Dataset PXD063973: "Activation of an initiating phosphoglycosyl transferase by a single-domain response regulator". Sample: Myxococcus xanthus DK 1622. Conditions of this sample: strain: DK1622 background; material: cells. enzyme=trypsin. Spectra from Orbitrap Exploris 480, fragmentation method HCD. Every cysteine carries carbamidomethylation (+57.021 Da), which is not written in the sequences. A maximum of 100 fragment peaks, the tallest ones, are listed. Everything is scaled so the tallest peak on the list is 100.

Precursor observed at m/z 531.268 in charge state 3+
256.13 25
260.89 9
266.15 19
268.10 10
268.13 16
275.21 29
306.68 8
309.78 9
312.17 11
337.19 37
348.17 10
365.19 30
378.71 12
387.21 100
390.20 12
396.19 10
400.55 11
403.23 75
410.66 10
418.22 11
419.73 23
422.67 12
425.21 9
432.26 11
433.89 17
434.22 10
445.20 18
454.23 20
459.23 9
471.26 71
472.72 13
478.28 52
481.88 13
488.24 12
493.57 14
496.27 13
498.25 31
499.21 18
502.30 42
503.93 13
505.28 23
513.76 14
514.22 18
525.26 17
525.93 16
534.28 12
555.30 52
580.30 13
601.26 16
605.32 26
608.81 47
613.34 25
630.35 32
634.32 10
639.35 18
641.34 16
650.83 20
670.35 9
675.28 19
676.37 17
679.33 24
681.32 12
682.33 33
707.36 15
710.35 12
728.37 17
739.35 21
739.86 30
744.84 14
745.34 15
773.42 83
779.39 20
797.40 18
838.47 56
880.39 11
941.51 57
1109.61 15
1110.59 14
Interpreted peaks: y(4) (403.23), y(5) (502.30), y(6) (630.35), y(13)+++ (498.25), b(3) (365.19), b(4) (478.28), b(5) (641.34), b(6) (728.37), y(6)-NH3 (613.34), b(3)-NH3 (348.17), b(5)-H2O++ (312.17), b(6)-H2O (710.35), b(7)-H2O (797.40), b(8)-H2O++ (472.72), p-H2O+++ (525.26)
Proposed peptide: VHQIYSSM(ox)QVGQAK
Match confidence: secure
Intensity explained: 23%; Precursor neutral mass: 1590.782 Da